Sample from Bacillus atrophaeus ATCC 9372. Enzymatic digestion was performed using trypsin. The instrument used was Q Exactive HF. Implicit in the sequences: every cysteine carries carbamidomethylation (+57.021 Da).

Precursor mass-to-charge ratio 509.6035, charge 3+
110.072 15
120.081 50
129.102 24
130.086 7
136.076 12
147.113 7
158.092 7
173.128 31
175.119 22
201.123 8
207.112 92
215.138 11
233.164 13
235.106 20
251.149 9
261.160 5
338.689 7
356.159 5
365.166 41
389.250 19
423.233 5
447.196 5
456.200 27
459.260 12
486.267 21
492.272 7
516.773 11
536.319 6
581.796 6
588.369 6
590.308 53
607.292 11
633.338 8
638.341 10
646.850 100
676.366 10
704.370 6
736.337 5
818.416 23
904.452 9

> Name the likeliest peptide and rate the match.
SFLFDREKDTLR (99%)

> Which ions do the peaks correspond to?
mz,ion
120.081,imm F
158.092,y1-NH3
175.119,y1
207.112,a2
215.138,internal-TL
233.164,internal-FL-CO
235.106,b2
261.160,internal-FL
389.250,y3
459.260,y7 2+
486.267,y4-H2O
516.773,y8 2+
581.796,y9-NH3 2+
590.308,y9 2+
638.341,y10-NH3 2+
646.850,y10 2+

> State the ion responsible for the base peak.
Ion: y10 2+. m/z: 646.850. Corresponds to the last 10 residues (LFDREKDTLR), charge 2+.

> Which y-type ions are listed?
y1, y3, y7, y8, y9 and y10.

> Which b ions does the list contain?
b2.